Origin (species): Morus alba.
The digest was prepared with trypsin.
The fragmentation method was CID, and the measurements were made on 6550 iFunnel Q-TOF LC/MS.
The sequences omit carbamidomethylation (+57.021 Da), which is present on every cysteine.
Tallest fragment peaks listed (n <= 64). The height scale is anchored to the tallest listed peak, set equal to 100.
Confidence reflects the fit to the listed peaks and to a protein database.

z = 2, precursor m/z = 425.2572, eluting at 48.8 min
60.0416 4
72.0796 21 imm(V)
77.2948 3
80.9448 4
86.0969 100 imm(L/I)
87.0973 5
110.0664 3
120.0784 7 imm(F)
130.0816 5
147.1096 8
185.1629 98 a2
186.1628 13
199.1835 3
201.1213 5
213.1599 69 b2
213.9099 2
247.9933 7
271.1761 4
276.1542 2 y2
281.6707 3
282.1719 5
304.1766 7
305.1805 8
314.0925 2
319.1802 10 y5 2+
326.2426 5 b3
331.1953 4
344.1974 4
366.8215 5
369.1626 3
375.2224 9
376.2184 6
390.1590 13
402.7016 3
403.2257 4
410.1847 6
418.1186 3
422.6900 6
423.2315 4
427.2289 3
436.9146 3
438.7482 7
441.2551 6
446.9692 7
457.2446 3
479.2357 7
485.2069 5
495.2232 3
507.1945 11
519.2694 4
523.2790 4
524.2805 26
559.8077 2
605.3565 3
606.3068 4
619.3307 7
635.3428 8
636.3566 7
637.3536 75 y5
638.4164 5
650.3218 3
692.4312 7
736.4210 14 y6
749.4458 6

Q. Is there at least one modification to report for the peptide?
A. None.

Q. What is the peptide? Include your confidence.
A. IVLTFEK
Match probability: 0.90
Not ruled out: none close

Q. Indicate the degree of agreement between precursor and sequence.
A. The theoretical value, m/z 425.2577, yields a relative error of -1.1 ppm.

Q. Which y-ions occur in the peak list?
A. y2, y5 and y6.

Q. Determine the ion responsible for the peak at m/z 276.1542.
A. The peak at m/z 276.1542 is y2: the last 2 residues (EK), charge 1+.

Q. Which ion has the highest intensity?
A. It is imm(L/I) at m/z 86.0969: the immonium ion of leucine or isoleucine.